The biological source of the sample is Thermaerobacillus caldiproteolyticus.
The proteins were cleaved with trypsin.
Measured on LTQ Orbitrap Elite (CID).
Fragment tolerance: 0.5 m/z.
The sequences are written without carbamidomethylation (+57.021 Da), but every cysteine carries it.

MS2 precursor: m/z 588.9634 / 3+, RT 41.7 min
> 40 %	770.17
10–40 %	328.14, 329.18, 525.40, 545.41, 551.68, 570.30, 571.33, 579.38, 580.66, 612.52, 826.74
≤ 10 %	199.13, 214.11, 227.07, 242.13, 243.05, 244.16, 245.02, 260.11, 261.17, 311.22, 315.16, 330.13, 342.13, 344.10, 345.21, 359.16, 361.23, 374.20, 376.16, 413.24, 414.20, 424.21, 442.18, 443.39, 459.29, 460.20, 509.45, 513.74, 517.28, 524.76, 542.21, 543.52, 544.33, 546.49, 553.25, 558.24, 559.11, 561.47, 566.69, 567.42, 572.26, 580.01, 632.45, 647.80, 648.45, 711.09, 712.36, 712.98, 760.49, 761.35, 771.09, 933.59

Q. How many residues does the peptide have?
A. 16 amino acid residues.

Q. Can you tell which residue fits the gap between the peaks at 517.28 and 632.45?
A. The gap equals 115.17 and corresponds to aspartate (D), which has a residue mass of 115.03.

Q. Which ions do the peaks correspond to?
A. 345.21 -> y3 +GLR, 517.28 -> y5 +GD, 632.45 -> y6 +D, 760.49 -> y7 +K, 612.52 -> y11++, 647.80 -> y12++ +A, 712.36 -> y13++ +E, 770.17 -> y14++ +D, 826.74 -> y15++ +L, 551.68 -> y15+++, 227.07 -> b2 +LL, 342.13 -> b3 +D, 542.21 -> b5 +EA, 567.42 -> b10++, 328.14 -> y3-NH3, 199.13 -> a2, 571.33 -> a6

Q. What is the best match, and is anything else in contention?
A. LLDEAGYKDKDGDGLR
Conf.: very strong

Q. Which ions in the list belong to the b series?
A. b2, b3, b5 and b10.